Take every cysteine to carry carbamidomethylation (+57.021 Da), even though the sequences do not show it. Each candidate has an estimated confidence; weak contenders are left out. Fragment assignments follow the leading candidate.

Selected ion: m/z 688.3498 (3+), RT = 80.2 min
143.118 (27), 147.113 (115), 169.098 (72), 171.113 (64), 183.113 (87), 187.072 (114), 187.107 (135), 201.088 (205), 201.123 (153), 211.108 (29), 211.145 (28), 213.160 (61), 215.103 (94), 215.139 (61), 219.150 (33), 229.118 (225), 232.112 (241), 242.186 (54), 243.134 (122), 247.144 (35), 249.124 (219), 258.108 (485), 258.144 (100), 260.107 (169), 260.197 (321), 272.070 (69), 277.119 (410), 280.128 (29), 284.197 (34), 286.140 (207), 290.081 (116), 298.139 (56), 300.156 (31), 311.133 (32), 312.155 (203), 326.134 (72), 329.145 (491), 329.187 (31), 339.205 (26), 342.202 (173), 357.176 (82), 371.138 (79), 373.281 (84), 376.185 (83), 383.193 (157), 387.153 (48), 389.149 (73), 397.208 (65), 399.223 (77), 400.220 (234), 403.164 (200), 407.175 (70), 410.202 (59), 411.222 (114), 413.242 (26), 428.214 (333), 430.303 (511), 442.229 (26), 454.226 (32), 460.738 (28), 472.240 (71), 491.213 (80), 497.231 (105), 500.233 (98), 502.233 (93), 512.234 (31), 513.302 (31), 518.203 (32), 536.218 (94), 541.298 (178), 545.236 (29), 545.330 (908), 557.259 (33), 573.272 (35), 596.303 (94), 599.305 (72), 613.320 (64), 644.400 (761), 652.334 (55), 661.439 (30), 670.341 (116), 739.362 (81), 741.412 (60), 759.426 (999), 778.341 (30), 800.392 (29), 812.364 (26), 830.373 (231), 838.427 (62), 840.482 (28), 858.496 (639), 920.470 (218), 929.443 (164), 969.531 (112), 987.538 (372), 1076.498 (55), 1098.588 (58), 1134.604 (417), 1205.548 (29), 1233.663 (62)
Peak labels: 143.118 (internal-AV-CO), 147.113 (y1+), 171.113 (internal-AV), 187.072 (internal-GE), 187.107 (internal-VD-CO), 201.088 (internal-EA), 201.123 (internal-EV-CO), 211.108 (internal-EV-H2O), 213.160 (internal-VL), 215.103 (internal-VD), 215.139 (internal-LE-CO), 219.150 (internal-VF-CO), 229.118 (internal-EV), 232.112 (internal-CV-CO), 242.186 (y2-H2O+), 243.134 (internal-LE), 247.144 (internal-VF), 249.124 (internal-FE-CO), 258.108 (b3+), 260.107 (internal-CV), 260.197 (y2+), 272.070 (internal-EC-H2O), 277.119 (internal-FE), 284.197 (internal-AVL), 286.140 (internal-N[Deamidated]GI), 290.081 (internal-EC), 300.156 (internal-EAV), 311.133 (b4-H2O+), 329.145 (b4+), 342.202 (internal-VLE), 357.176 (internal-GEAV), 371.138 (internal-ECV-H2O), 373.281 (y3+), 376.185 (internal-VFE), 387.153 (internal-DVN[Deamidated]G), 389.149 (internal-ECV), 399.223 (internal-N[Deamidated]GIL), 400.220 (a5+), 403.164 (internal-LEC), 407.175 (internal-CVF), 410.202 (b5-H2O+), 413.242 (internal-EAVL), 428.214 (b5+), 430.303 (y4+), 491.213 (internal-FEVD), 502.233 (internal-VLEC), 513.302 (a6+), 536.218 (internal-ECVF), 541.298 (b6+), 545.330 (y5+), 644.400 (y6+), 652.334 (b7-H2O+), 670.341 (b7+), 741.412 (y7-H2O+), 759.426 (y7+), 812.364 (b8-H2O+), 830.373 (b8+), 840.482 (y8-H2O+), 858.496 (y8+), 929.443 (b9+), 969.531 (y9-H2O+), 987.538 (y9+), 1134.604 (y10+), 1205.548 (b11+), 1233.663 (y11+)
Plausible peptides:
1) AGEAVLECVFEVDVN[Deamidated]GILK	0.99
PTMs: deamidation on N15
Molecular formula: C91H147N21O31S
Monoisotopic mass: 2062.0293 Da
Precursor mass error: -0.8 ppm
Matched intensity: 84%
Observed mass: 2062.028 Da
Order not shown by the fragments: A1-E3

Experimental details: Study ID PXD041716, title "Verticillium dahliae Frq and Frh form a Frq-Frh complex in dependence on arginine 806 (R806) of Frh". Sample source (organism): Verticillium dahliae JR2. Experimental condition: strain: JR2; material: mycelium; medium: simulated xylem medium (liquid); time: 2 days. Peptides were produced with trypsin as the protease. Run on Q Exactive HF, fragmented with HCD.